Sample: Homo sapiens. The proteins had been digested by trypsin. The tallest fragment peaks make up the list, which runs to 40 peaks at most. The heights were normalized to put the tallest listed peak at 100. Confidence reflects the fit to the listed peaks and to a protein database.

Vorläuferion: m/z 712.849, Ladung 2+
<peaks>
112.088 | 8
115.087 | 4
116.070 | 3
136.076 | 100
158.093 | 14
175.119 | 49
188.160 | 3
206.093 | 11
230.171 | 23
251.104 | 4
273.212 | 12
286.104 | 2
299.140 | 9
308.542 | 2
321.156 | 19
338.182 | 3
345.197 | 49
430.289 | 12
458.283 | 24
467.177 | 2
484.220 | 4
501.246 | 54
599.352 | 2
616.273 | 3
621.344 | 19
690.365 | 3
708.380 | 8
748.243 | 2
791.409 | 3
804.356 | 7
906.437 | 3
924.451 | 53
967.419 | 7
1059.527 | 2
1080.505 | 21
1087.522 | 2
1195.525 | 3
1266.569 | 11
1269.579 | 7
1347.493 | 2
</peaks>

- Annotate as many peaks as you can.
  [(175.12, "y1"), (338.18, "y2"), (501.25, "y3"), (616.27, "y4"), (804.36, "y6"), (967.42, "y7"), (1080.51, "y8"), (345.20, "b1"), (458.28, "b2"), (621.34, "b3"), (708.38, "b4"), (924.45, "b6"), (1087.52, "b7"), (158.09, "y1-NH3"), (321.16, "y2-NH3"), (690.37, "b4-H2O"), (791.41, "b5-H2O"), (906.44, "b6-H2O"), (430.29, "a2"), (1059.53, "a7"), (251.10, "internal YS"), (467.18, "internal YSTD"), (112.09, "imm R-NH3"), (136.08, "imm Y"), (230.17, "cleaved tag")]

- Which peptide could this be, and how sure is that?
  (+229.16)-DIYSTDYYR
Probability: 0.99

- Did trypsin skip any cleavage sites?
  Zero missed sites.

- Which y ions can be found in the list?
  y1, y2, y3, y4, y6, y7 and y8.